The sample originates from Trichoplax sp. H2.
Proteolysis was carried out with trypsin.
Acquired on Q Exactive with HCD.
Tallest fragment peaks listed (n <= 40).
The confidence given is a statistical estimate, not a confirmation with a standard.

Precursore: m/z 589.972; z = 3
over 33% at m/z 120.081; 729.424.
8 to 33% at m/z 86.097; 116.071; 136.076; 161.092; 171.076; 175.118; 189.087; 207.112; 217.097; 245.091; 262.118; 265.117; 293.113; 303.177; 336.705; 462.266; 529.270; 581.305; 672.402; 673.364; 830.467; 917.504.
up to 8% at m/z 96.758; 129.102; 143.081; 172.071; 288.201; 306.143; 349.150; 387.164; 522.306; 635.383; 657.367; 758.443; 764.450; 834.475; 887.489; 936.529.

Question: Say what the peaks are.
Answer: {"y1": 175.118, "y2": 303.177, "y4": 529.270, "y5": 657.367, "y9^2": 581.305, "y11^2": 673.364, "b2": 189.087, "b2-H2O": 171.076, "a2": 161.092, "int. SFA": 306.143, "imm. L/I": 86.097, "imm. F": 120.081, "imm. Y": 136.076}

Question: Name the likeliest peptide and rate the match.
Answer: TSSFAIYNQVKPEQR (0.99)
Another precursor seems to contribute: FNSTGPISSIR, 2+, precursor 589.81. Ions: b2 262.118, y2 288.201, b3 349.150, y4 462.266, y6 672.402, y7 729.424, y8 830.467, y9 917.504